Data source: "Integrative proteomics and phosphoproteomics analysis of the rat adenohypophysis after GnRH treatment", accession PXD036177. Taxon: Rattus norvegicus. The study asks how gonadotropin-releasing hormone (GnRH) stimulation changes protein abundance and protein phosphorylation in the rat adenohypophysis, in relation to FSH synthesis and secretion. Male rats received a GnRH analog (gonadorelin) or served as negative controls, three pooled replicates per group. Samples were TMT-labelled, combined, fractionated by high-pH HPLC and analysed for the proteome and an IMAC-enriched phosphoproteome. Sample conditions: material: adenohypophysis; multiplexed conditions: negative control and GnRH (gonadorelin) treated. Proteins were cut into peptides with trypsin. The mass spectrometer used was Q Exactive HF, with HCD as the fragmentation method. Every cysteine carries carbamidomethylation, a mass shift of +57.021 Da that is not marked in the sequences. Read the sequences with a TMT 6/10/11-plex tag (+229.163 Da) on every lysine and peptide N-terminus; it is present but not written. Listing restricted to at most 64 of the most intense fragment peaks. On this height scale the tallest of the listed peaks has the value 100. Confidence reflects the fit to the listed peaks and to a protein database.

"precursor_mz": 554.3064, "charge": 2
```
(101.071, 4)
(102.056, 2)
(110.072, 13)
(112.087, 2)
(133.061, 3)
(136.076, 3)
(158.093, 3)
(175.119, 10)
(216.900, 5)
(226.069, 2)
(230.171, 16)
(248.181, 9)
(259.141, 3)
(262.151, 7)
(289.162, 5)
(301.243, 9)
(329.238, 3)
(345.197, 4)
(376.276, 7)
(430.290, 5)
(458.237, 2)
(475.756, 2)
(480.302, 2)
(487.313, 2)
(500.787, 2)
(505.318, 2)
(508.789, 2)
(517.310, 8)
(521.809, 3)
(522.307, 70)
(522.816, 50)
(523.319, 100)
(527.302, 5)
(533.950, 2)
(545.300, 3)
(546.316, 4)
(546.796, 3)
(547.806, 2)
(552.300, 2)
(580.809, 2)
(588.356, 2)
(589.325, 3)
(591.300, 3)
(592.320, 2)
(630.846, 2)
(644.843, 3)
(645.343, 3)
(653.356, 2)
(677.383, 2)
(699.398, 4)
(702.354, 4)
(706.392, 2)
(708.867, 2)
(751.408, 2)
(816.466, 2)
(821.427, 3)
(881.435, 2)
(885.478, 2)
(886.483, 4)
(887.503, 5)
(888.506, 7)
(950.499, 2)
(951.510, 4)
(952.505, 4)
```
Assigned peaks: 175.119 is y1, 517.310 is y4, 329.238 is b1, 591.300 is b3, 158.093 is y1-NH3, 259.141 is y2-NH3, 527.302 is b3-CH4SO, 301.243 is a1, 522.307 is p-CH4SO^2, 545.300 is p-H2O^2, 101.071 is Imm-Q, 112.087 is Imm-R-NH3, 230.171 is whole tag
Putative IDs:
#1 VM(+15.99)DLQTR (confidence 0.90)
Mods: oxidation on M2; Precursor mass error: +2.3 ppm; Matched intensity: 31%; Backbone bonds with an ion: 3 of 6; Protein: Golgin subfamily A member 4 (Golga4, Q5U4E6); Protein positions: 2106-2112; Taxon: Rattus norvegicus; Measured neutral mass: 1106.598 Da